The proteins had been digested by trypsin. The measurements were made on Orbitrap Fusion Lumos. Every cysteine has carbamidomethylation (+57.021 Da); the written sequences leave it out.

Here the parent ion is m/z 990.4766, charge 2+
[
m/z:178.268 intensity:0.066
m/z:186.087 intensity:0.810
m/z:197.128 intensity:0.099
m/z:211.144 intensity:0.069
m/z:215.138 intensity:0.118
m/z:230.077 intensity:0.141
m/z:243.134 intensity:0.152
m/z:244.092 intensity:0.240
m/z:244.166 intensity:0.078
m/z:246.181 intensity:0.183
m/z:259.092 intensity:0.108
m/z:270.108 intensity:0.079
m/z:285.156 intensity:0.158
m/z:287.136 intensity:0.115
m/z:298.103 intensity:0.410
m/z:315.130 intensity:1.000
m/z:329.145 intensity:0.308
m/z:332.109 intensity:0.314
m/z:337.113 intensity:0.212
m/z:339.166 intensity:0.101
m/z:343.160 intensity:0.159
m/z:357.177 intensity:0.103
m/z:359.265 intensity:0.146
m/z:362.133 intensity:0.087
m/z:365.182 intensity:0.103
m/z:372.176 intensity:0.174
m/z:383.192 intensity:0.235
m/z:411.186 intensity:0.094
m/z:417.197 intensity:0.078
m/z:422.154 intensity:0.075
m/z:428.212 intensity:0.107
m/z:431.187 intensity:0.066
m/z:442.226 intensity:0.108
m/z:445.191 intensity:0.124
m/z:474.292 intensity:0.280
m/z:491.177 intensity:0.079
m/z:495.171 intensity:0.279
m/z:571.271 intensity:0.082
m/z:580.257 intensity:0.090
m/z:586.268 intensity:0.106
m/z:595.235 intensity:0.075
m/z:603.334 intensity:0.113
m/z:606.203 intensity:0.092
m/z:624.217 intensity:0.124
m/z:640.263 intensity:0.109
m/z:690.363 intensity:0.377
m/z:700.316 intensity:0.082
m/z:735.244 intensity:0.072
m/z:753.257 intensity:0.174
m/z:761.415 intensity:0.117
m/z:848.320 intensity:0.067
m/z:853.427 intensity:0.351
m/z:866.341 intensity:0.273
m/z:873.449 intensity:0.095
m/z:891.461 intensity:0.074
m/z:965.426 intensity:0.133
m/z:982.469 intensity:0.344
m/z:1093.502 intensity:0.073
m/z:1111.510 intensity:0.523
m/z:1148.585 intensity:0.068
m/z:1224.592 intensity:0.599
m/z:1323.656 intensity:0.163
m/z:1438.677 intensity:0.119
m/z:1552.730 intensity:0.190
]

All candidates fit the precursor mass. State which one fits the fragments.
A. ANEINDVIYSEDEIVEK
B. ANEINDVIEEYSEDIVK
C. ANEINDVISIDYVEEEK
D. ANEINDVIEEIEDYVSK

Candidate B. Matched b and y ion counts: 8 for A, 15 for B, 8 for C and 10 for D.

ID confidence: 99%
What each peak is: {"b2": 186.087, "EI-CO internal": 215.138, "ND internal": 230.077, "EI internal": 243.134, "NE internal": 244.092, "y2": 246.181, "EE internal": 259.092, "a3": 287.136, "b3-NH3": 298.103, "b3": 315.130, "NDV internal": 329.145, "SED internal": 332.109, "NEI-H2O internal": 339.166, "IND internal": 343.160, "NEI internal": 357.177, "y3": 359.265, "IEE internal": 372.176, "b4-NH3": 411.186, "EEY internal": 422.154, "b4": 428.212, "INDV internal": 442.226, "SEDI internal": 445.191, "y4": 474.292, "YSED internal": 495.171, "y5": 603.334, "b6-NH3": 640.263, "y6": 690.363, "y7": 853.427, "y8": 982.469, "y9-H2O": 1093.502, "y9": 1111.510, "y10": 1224.592, "y11": 1323.656, "y12": 1438.677, "y13": 1552.730}